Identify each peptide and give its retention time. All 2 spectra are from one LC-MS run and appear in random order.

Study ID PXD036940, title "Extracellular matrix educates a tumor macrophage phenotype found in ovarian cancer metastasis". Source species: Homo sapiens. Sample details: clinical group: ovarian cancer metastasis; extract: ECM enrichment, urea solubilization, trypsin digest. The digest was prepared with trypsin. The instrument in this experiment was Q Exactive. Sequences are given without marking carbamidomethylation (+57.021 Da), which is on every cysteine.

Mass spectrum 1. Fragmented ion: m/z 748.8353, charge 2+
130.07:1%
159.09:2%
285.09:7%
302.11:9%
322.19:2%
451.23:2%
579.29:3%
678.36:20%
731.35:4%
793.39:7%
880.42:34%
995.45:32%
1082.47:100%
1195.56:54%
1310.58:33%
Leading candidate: WDISDSDVQQ(+0.98)FR - 95%
Assignments: 159.09 -> imm W | 302.11 -> b2 | 322.19 -> y2 | 451.23 -> y3 | 579.29 -> y4 | 678.36 -> y5 | 793.39 -> y6 | 880.42 -> y7 | 995.45 -> y8 | 1082.47 -> y9 | 1195.56 -> y10 | 1310.58 -> y11
RT: 82.0 min

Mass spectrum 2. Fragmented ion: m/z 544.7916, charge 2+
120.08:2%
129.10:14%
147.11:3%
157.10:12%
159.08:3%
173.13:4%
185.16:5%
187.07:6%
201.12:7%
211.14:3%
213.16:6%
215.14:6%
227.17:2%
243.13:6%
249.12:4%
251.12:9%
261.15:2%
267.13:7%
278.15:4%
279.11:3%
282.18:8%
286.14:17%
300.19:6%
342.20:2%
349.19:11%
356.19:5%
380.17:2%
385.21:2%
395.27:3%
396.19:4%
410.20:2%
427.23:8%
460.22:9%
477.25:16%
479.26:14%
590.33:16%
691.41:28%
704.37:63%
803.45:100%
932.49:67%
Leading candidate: (+43.01)-LEVNLQAMK - 85%
Assignments: 129.10 -> a1 | 147.11 -> y1 | 157.10 -> b1 | 278.15 -> y2 | 286.14 -> b2 | 349.19 -> y3 | 356.19 -> int. NLQ | 385.21 -> b3 | 427.23 -> int. NLQA | 460.22 -> y4-17 | 477.25 -> y4 | 590.33 -> y5 | 704.37 -> y6 | 803.45 -> y7 | 932.49 -> y8
RT: 91.4 min